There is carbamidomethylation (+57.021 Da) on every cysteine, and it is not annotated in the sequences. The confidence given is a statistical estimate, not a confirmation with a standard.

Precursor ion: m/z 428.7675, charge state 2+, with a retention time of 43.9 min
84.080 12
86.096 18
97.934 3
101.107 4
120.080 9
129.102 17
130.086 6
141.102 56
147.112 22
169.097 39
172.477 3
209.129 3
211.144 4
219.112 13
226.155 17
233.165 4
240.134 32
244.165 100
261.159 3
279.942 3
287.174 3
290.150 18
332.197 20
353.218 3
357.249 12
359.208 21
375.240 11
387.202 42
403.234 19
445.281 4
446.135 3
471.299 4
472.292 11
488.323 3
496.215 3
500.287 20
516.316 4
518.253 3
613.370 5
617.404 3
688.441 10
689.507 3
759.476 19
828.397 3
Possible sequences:
- PAAFILPK, confident
Modifications: none
Explained intensity: 92%
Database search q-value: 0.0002
Precursor neutral mass: 855.520 Da
Order not shown by the fragments: none
Fragment ions: 84.080 (imm K-NH3) | 86.096 (imm L/I) | 101.107 (imm K) | 120.080 (imm F) | 129.102 (y1-H2O) | 130.086 (y1-NH3) | 141.102 (a2) | 147.112 (y1) | 169.097 (b2) | 211.144 (int(LP)) | 219.112 (int(AF)) | 226.155 (y2-H2O) | 233.165 (int(FI-CO)) | 240.134 (b3) | 244.165 (y2) | 261.159 (int(FI)) | 290.150 (int(AAF)) | 332.197 (int(AFI)) | 357.249 (y3) | 359.208 (a4) | 387.202 (b4) | 403.234 (int(AAFI)) | 445.281 (int(AFIL)) | 471.299 (int(FILP)) | 472.292 (a5) | 500.287 (b5) | 613.370 (b6) | 617.404 (y5) | 688.441 (y6) | 759.476 (y7)

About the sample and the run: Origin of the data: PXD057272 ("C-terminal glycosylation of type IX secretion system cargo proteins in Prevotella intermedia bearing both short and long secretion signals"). The biological source of the sample is Prevotella intermedia ATCC 25611 = DSM 20706. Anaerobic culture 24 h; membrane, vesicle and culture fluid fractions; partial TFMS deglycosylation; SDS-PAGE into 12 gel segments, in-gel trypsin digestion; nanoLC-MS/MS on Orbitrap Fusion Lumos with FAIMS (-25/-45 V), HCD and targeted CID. Sample details: strain: ATCC 25611; medium: brain-heart infusion and tryptic soy broth with hemin, vitamin K and cysteine; time: 24 h growth. Digested with trypsin. The experiment used Orbitrap Fusion Lumos as its mass spectrometer.